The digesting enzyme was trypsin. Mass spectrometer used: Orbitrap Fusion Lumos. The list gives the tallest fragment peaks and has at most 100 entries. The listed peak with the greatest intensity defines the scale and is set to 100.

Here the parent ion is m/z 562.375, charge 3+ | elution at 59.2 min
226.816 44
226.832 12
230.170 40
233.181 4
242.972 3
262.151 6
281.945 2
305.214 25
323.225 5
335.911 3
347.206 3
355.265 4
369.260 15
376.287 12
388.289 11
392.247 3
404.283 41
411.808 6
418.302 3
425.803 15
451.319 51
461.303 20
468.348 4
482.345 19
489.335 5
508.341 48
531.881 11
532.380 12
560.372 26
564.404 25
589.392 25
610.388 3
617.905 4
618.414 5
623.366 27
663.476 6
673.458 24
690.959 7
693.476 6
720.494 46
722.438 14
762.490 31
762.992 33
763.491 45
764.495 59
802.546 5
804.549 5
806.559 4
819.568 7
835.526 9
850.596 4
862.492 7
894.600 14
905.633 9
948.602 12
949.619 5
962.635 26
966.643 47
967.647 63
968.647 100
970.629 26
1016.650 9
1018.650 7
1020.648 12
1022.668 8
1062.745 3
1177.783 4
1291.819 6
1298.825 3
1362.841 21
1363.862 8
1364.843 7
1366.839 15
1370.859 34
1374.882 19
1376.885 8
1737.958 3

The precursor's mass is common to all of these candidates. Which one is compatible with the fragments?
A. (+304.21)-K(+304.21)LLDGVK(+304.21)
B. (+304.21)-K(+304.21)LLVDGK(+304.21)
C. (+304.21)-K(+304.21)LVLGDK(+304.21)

The peptide is (+304.21)-K(+304.21)LLVDGK(+304.21) (B). The b and y ion matches total 9 for A, 15 for B and 10 for C.

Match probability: 99%
Ion assignments: [(451.319, "y1"), (508.341, "y2"), (623.366, "y3"), (305.214, "whole tag"), (589.392, "b5^2+"), (482.345, "b3^2+"), (425.803, "b2^2+"), (369.260, "b1^2+"), (722.438, "y4"), (948.602, "y6"), (532.380, "b4^2+ isotope"), (531.881, "b4^2+"), (835.526, "y5"), (850.596, "b2"), (617.905, "b6^2+"), (1177.783, "b5"), (1062.745, "b4")]